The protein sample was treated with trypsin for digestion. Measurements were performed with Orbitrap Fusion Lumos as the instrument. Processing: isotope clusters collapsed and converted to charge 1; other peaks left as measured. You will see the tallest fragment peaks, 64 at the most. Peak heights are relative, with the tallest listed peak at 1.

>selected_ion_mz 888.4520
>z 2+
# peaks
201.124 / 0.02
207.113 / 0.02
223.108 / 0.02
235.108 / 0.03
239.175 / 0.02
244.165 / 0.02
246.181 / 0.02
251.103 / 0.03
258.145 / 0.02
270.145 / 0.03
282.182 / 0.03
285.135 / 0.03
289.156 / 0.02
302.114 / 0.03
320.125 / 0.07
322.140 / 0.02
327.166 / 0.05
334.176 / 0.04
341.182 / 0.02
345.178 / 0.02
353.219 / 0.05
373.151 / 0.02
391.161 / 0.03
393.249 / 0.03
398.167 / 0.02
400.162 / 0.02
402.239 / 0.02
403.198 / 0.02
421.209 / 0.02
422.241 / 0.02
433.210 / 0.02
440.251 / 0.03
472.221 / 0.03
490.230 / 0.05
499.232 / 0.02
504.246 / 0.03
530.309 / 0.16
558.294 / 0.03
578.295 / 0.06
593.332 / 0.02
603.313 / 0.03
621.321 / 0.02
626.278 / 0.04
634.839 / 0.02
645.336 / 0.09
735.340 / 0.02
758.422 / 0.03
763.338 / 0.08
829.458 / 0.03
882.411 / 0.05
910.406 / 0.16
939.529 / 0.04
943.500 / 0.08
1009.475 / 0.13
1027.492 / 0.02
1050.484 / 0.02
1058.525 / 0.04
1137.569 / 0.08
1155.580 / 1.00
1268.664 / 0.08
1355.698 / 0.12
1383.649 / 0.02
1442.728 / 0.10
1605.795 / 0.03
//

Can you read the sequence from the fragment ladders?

The precursor m/z of 888.4520 at charge 2+ translates to a neutral mass of 1774.889 Da.

The y ladder begins at 19.018 (water plus a proton) and is read from the C-terminus:
y2 246.181: +227.163 = tentatively K + V, order unknown
y3 393.249: +147.068 = F
y4 530.309: +137.060 = H
y5 645.336: +115.027 = D
y6 758.422: +113.086 = L/I
y7 829.458: +71.036 = A
y8 943.500: +114.042 = N
y9 1058.525: +115.025 = D
y10 1155.580: +97.055 = P
y11 1268.664: +113.084 = L/I
y12 1355.698: +87.034 = S
y13 1442.728: +87.030 = S
y14 1605.795: +163.067 = Y
The last y ion falls 170.10 short of MH+, which corresponds to tentatively A + V, or G + L/I, order unknown

b ladder, read from the N-terminal end, beginning with a proton (1.007):
b ion 334.176: +333.169 = an unresolved gap
b ion 421.209: +87.033 = S
b ion 621.321: +200.112 = tentatively L/I + S, or T + V, order unknown
b ion 1383.649: +762.328 = an unresolved gap
MH+ minus water minus the last b ion: 374.24 = an unresolved gap

Combined: {170.10}YSSLPDNALDHF{227.163}. These steps give only the mass of each gap. L is written for L/I.

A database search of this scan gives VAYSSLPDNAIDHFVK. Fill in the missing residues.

- VA: calculated 170.106, observed 170.10
- VK: calculated 227.163, observed 227.163
The whole peptide comes to 1774.889 Da, against 1774.889 measured.

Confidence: 99%
Peaks accounted for:
201.124  SL internal
207.113  AY-CO internal
223.108  YS-CO internal
235.108  AY internal
246.181  y2
251.103  YS internal
285.135  HF internal
322.140  AYS internal
334.176  b3
393.249  y3
398.167  PDNA internal
400.162  DHF internal
403.198  b4-H2O
421.209  b4
490.230  b5-H2O
499.232  DHFV internal
530.309  y4
578.295  y10(2+)
593.332  a6
603.313  b6-H2O
621.321  b6
626.278  PDNAID internal
634.839  y11(2+)
645.336  y5
758.422  y6
829.458  y7
943.500  y8
1058.525  y9
1137.569  y10-H2O
1155.580  y10
1268.664  y11
1355.698  y12
1383.649  b13
1442.728  y13
1605.795  y14